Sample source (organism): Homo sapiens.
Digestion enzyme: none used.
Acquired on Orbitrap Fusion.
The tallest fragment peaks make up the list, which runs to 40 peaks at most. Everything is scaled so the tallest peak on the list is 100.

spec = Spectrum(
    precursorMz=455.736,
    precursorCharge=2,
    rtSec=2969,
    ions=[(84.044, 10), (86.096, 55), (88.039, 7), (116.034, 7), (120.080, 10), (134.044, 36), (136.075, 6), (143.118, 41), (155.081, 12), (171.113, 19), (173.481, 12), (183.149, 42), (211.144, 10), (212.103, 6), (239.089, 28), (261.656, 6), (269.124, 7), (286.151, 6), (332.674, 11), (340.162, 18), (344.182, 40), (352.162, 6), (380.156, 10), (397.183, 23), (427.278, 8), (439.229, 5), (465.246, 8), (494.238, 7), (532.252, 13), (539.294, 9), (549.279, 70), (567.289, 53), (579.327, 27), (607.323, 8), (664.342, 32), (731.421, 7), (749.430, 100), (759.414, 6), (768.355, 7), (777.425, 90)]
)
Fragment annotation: [(84.044, "imm(Q-NH3)"), (86.096, "imm(L/I)"), (88.039, "imm(D)"), (116.034, "y1-H2O"), (134.044, "y1"), (143.118, "a2"), (155.081, "GP internal"), (171.113, "b2"), (183.149, "PI-CO internal"), (211.144, "PI internal"), (212.103, "GPG internal"), (269.124, "GPGG internal"), (340.162, "PGGQ internal"), (344.182, "y3"), (439.229, "b6"), (539.294, "a7"), (549.279, "b7-H2O"), (567.289, "b7"), (664.342, "b8"), (749.430, "a9"), (759.414, "b9-H2O"), (777.425, "b9")]
Assignment: GLGPGGQPID, very high
Mods: none
Theoretical neutral mass: 909.4556 Da
Cleavages seen: 5 of 9
Protein: Heterogeneous nuclear ribonucleoprotein M (HNRNPM, P52272)
Position in protein: 307-316
Species: Homo sapiens
Measured neutral mass: 909.457 Da
Order not shown by the fragments: G1-L2, G3-G6